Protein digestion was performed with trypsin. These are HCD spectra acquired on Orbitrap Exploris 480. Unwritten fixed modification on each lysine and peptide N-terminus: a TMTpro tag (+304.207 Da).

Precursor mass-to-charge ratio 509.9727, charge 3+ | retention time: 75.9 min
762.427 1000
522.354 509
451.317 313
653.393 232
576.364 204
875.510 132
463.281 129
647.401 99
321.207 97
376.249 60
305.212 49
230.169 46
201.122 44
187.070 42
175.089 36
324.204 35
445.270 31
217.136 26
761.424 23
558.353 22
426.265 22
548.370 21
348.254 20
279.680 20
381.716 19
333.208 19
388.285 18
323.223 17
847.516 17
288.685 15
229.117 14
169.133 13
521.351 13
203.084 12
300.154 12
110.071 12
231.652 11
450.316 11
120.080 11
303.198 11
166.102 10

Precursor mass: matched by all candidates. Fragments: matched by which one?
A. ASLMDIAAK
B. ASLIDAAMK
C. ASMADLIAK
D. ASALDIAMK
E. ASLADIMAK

Option E. b and y ion matches: 5 for A, 6 for B, 4 for C, 7 for D and 9 for E.

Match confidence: near certain
Interpreted peaks: 451.32: y1 +K; 522.35: y2 +A; 653.39: y3 +M; 376.25: b1 +A; 463.28: b2 +S; 576.36: b3 +L; 647.40: b4 +A; 762.43: b5 +D; 875.51: b6 +I; 445.27: b2-H2O; 558.35: b3-H2O; 348.25: a1; 548.37: a3; 847.52: a6; 175.09: internal-MA-CO; 187.07: internal-AD; 201.12: internal-SL; 203.08: internal-MA; 229.12: internal-DI; 300.15: internal-LAD; 305.21: cleaved tag